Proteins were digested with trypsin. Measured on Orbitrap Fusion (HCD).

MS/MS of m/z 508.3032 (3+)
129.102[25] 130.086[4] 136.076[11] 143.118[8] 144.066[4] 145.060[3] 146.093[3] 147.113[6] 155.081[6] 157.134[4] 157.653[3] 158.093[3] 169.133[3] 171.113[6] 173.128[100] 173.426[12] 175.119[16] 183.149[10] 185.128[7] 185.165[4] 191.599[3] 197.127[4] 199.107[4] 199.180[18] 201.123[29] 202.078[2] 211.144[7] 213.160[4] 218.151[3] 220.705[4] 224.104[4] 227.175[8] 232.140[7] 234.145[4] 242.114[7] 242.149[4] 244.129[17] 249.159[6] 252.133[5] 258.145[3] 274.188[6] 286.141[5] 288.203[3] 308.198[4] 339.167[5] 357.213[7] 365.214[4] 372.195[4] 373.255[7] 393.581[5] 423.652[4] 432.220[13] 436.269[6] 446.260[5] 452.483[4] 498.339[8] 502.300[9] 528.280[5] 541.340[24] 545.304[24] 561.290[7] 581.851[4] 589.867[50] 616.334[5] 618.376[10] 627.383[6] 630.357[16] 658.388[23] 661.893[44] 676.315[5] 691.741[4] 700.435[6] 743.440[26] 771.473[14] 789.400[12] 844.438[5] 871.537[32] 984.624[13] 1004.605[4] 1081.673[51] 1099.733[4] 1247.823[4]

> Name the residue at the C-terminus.
Arginine, i.e. R.

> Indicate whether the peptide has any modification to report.
Nope.

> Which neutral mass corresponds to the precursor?
(m/z − 1.00728) × 3 = 1521.888 Da.

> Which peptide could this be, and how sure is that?
SLSGPPLKLQEVVR (very high)

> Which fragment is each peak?
internal-GP (155.081); y1-NH3 (158.093); a2 (173.128); y1 (175.119); internal-PL-CO (183.149); b2 (201.123); internal-PL (211.144); internal-SGP-H2O (224.104); internal-SGP (242.114); internal-LQ (242.149); internal-GPP (252.133); internal-LSG (258.145); y2 (274.188); internal-PPL (308.198); internal-SGPP (339.167); y3 (373.255); y7 2+ (436.269); y4 (502.300); y9 2+ (541.340); y10 2+ (589.867); y11 2+ (618.376); y5 (630.357); y12 2+ (661.893); y6 (743.440); y7 (871.537); y8 (984.624); y9 (1081.673)
Probable second peptide in the scan: SGVIILAEGR, 2+, precursor 507.80. Ions: b2 (145.060); y2 (232.140); b3 (244.129); b4 (357.213); y4 (432.220); y5 (545.304); y6 (658.388); y7 (771.473)